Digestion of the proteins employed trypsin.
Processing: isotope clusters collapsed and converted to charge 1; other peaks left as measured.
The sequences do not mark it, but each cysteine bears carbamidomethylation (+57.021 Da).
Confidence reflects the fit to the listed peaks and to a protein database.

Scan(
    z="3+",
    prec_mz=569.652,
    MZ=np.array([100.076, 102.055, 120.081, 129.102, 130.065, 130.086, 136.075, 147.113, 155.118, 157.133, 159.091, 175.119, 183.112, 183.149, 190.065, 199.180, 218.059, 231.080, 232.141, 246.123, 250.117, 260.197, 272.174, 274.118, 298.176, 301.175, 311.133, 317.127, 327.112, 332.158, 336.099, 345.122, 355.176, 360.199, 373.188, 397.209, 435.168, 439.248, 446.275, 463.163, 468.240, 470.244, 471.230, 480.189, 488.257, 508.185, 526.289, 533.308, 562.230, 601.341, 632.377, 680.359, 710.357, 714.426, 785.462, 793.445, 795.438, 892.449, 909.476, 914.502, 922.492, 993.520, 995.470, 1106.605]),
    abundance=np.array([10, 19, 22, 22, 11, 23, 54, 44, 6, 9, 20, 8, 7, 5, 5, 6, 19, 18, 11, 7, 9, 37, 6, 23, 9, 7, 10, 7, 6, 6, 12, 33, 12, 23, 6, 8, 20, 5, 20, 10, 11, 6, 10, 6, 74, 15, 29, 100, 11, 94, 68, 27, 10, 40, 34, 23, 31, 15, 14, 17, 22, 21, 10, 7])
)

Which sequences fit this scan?
SPIVEPGLEALLQQGR, very strong

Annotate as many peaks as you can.
175.119	y1
232.141	y2
360.199	y3
488.257	y4
601.341	y5
301.175	y5 2+
714.426	y6
785.462	y7
914.502	y8
298.176	b3
526.289	b5
680.359	b7
793.445	b8
922.492	b9
993.520	b10
1106.605	b11
470.244	y4-H2O
471.230	y4-NH3
397.209	internal EPGL
102.055	immonium E

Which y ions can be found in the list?
y1, y2, y3, y4, y5, y6, y7 and y8.

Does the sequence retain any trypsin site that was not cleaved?
None were missed.

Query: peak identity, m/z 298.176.
m/z 298.176 is b3: the first 3 residues (SPI), charge 1+.

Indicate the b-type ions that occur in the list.
b3, b5, b7, b8, b9, b10 and b11.